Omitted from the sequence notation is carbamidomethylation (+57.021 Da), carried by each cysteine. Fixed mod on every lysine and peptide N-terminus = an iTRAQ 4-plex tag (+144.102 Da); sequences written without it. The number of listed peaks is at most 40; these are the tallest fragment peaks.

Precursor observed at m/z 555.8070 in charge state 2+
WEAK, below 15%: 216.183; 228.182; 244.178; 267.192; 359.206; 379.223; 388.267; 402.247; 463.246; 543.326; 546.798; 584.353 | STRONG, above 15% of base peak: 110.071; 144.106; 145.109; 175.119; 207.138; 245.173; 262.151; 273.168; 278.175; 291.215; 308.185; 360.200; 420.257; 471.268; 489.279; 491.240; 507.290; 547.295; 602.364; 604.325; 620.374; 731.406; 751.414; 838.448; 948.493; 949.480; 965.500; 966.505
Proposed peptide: QSMISEK (almost certain, 99%)
Molecular formula: C41[13C]6H83N11[15N]2O15S; Monoisotopic mass: 1109.5994 Da; Precursor error: +0.0 ppm; Cleavages seen: 6 of 6; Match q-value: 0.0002; Taxon: Mus musculus
Matched peaks:
- 145.11: whole tag
- 245.17: a1+
- 273.17: b1+
- 291.22: y1+
- 360.20: b2+
- 402.25: y2-H2O+
- 420.26: y2+
- 463.25: a3+
- 489.28: y3-H2O+
- 491.24: b3+
- 507.29: y3+
- 546.80: precursor-H2O++
- 547.30: precursor-NH3++
- 602.36: y4-H2O+
- 604.33: b4+
- 620.37: y4+
- 751.41: y5+
- 838.45: y6+

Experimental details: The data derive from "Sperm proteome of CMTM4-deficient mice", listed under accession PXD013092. Organism: Mus musculus. Enzymatic digestion was performed using trypsin. Spectra were acquired on Q Exactive.